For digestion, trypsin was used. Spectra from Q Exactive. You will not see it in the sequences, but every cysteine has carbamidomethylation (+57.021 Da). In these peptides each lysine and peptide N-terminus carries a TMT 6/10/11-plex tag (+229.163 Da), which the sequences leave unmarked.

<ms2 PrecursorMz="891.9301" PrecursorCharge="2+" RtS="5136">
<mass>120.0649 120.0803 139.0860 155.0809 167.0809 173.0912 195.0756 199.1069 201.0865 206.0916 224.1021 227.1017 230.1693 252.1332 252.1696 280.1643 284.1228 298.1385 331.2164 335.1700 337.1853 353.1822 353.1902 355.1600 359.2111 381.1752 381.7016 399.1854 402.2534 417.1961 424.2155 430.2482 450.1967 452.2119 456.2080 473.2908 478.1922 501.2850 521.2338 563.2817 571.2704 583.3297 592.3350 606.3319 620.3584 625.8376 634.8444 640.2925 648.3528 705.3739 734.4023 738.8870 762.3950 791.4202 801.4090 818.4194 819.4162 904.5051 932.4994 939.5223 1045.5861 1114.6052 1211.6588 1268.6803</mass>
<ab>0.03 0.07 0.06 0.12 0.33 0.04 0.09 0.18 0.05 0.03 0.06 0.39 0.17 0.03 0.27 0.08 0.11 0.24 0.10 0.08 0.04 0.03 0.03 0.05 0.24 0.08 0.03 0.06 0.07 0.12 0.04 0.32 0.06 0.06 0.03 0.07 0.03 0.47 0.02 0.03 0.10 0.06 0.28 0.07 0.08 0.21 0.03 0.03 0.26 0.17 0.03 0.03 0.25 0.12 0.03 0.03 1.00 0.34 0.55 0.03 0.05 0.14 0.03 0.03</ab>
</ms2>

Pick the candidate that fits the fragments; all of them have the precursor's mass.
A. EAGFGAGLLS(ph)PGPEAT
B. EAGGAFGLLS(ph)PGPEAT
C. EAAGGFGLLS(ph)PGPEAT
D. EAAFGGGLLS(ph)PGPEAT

D, which is EAAFGGGLLS(ph)PGPEAT.

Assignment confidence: high, 99%
Peak labels: b7 (819.4162) | b8 (932.4994) | b3 (501.2850) | int(PE) (227.1017) | a8 (904.5051) | b2 (430.2482) | b4 (648.3528) | b6 (762.3950) | b1 (359.2111) | int(PEA) (298.1385) | int(PE-CO) (199.1069) | tag ion (230.1693) | b5 (705.3739) | b10-H3PO4 (1114.6052) | y4 (417.1961) | a7 (791.4202) | int(PG) (155.0809) | int(GPE) (284.1228) | a1 (331.2164) | y6 (571.2704) | a4 (620.3584) | int(PGPE) (381.1752) | a3 (473.2908) | a2 (402.2534) | imm(F) (120.0803) | y4-H2O (399.1854) | int(PGPEA) (452.2119) | b9 (1045.5861) | int(GPEA) (355.1600) | int(EA) (201.0865) | y2-H2O (173.0912) | y1 (120.0649) | b12-H3PO4 (1268.6803) | int(PGP) (252.1332) | b11-H3PO4 (1211.6588) | b7-H2O (801.4090) | a6 (734.4023) | y5-H2O (456.2080) | y7-H3PO4 (640.2925)